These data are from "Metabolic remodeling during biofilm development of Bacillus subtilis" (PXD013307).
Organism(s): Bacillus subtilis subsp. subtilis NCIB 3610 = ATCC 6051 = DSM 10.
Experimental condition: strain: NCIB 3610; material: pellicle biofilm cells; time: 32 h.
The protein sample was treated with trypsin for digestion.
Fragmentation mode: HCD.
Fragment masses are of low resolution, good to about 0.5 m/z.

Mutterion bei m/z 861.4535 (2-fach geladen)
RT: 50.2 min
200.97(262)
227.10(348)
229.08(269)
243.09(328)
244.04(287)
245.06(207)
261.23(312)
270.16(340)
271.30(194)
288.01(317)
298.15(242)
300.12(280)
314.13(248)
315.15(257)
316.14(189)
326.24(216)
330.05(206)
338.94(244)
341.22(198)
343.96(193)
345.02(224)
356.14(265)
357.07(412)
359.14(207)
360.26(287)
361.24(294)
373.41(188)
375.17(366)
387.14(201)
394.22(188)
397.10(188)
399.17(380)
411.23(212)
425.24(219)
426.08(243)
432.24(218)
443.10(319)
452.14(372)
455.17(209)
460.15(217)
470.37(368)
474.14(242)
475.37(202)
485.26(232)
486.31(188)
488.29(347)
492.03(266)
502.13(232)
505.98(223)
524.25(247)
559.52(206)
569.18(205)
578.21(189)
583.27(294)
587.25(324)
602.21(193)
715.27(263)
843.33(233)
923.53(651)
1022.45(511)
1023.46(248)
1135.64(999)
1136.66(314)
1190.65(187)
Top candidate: EASSLVLVDDNFATIK
How sure: high
Mods: none
Molecular formula: C76H124N18O27
Precursor error: +2.4 ppm
Intensity explained: 36%
Cleavages seen: 9 of 15
Protein match: Calcium-transporting ATPase (yloB, O34431)
Residues: 660-675
Protein's organism: Bacillus subtilis
Residues whose order the peaks leave open: E1-A2, D9-F12, T14-K16
Peaks accounted for: y3 at 361.24; y4 at 432.24; y8 at 923.53; y9 at 1022.45; y10 at 1135.64; b2 at 200.97; b3 at 288.01; b4 at 375.17; b5 at 488.29; b6 at 587.25; b3-H2O at 270.16; b4-H2O at 357.07; b5-H2O at 470.37; b6-H2O at 569.18; a5 at 460.15; y9 isotope at 1023.46; y10 isotope at 1136.66